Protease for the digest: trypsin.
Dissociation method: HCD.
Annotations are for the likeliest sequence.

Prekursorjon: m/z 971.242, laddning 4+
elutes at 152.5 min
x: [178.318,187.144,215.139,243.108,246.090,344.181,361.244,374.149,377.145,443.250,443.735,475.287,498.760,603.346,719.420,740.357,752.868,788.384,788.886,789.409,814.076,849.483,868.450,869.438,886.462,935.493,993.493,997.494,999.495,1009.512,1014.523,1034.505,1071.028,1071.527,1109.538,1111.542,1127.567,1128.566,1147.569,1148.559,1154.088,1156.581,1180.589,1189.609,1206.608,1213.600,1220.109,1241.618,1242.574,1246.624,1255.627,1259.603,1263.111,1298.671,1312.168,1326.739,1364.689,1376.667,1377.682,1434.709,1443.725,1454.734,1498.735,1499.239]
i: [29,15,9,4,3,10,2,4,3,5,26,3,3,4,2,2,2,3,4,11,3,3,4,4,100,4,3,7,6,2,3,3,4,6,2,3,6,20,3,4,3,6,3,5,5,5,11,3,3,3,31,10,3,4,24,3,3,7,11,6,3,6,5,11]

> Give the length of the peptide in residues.
Residue count: 35.

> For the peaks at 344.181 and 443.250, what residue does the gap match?
Peak-to-peak difference 99.069; matches valine (V), residue mass 99.068.

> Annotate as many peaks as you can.
a2 = 187.144, b2 = 215.139, internal-NQ = 243.108, internal-MN = 246.090, b3 = 344.181, y3 = 361.244, internal-MNQ = 374.149, b4 = 443.250, y8++ = 443.735, y4 = 475.287, y9-H2O++ = 498.760, y5 = 603.346, b13++ = 752.868, b14++ = 788.384, b14++ 13C = 788.886, y7 = 789.409, b8 = 849.483, y8-H2O = 868.450, y8-NH3 = 869.438, y8 = 886.462, b18-H2O++ = 993.493, y9-NH3 = 997.494, b27+++ = 999.495, b9 = 1009.512, y9 = 1014.523, b19++ = 1071.028, b19++ 13C = 1071.527, y30+++ = 1109.538, y10-NH3 = 1111.542, b20++ = 1127.567, y10 = 1128.566, b21-NH3++ = 1147.569, y21++ = 1154.088, b10 = 1156.581, y22++ = 1189.609, b11 = 1213.600, b22++ = 1220.109, y11-NH3 = 1242.574, b23-H2O++ = 1246.624, b23++ = 1255.627, y11 = 1259.603, b24++ = 1312.168, b12 = 1376.667, b25++ = 1377.682, b26++ = 1434.709, y13 = 1443.725, b27++ = 1498.735, b27++ 13C = 1499.239

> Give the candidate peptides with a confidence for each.
TLEVLGVHC(cam)FGYQASEIVHIGQAIMNQPGEQNTLK (prob. 99%)

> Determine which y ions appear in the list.
y3, y4, y5, y7, y8, y9, y10, y11, y13, y21, y22 and y30.